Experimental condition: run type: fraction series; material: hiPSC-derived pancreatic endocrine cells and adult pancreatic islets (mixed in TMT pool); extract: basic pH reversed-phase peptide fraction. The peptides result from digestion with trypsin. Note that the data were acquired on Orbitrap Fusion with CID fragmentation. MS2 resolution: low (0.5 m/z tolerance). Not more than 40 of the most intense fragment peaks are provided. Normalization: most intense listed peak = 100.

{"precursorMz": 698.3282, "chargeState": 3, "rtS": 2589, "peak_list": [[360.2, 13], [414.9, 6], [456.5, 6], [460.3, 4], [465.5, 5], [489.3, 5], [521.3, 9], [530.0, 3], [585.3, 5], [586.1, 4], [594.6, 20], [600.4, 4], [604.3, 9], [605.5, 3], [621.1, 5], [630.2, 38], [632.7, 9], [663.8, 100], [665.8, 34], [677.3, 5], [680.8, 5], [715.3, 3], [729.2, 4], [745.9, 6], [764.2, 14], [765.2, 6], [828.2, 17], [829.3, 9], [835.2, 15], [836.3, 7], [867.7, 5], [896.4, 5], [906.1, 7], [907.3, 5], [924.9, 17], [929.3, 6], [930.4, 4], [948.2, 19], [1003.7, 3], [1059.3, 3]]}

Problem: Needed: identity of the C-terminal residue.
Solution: R (arginine).

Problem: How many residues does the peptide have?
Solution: Length: 17 residues.

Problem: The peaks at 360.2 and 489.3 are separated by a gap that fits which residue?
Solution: The step is 129.1; glutamate (E) has residue mass 129.0 and matches it.

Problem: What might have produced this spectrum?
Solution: (tmt)-ETPTGLTEEAAC(cam)DEGQR
Confidence: 0.99
Competing matches: nothing close

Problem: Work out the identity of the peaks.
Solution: y3 at 360.2; b2 at 460.3; y4 at 489.3; b9-H2O 2+ at 585.3; b9 2+ at 594.6; y5 at 604.3; y5 M+1 at 605.5; b10 2+ at 630.2; b11 2+ at 665.8; b5 at 715.3; y6 at 764.2; y6 M+1 at 765.2; b6 at 828.2; b6 M+1 at 829.3; y7 at 835.2; y7 M+1 at 836.3; b7 at 929.3; b7 M+1 at 930.4

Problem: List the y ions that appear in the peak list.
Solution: y3, y4, y5, y6 and y7.

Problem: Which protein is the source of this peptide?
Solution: Ankyrin-2 (ANK2, Q01484), residues 2338 to 2354.